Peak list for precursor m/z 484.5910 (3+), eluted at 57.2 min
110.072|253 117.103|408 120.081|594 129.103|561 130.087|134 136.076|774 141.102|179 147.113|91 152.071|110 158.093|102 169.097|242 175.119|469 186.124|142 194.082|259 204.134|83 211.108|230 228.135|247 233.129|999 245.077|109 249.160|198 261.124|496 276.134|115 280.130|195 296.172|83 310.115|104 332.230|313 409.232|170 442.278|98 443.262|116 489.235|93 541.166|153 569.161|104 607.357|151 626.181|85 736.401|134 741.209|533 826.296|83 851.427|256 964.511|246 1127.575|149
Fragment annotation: 120.08 -> imm. F; 129.10 -> y1-H2O; 130.09 -> y1-NH3; 136.08 -> imm. Y; 147.11 -> y1; 211.11 -> b2-NH3; 228.14 -> b2; 332.23 -> y2; 442.28 -> y3-H2O; 443.26 -> y3-NH3; 489.24 -> int. PYLD; 607.36 -> y4; 736.40 -> y5; 851.43 -> y6; 964.51 -> y7; 1127.58 -> y8
Sequence: VQPYLDEFQK(+57.02)K
Reliability: 0.75

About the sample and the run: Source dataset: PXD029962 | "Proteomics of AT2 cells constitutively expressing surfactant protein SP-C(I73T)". The specimen is from Mus musculus. Experimental condition: strain: C57BL/6J; material: isolated lung alveolar type 2 cells; genotype: wild type (WT/CreERT). Proteins were subjected to digestion with trypsin. Fragmentation was carried out by HCD, with Q Exactive HF as the instrument.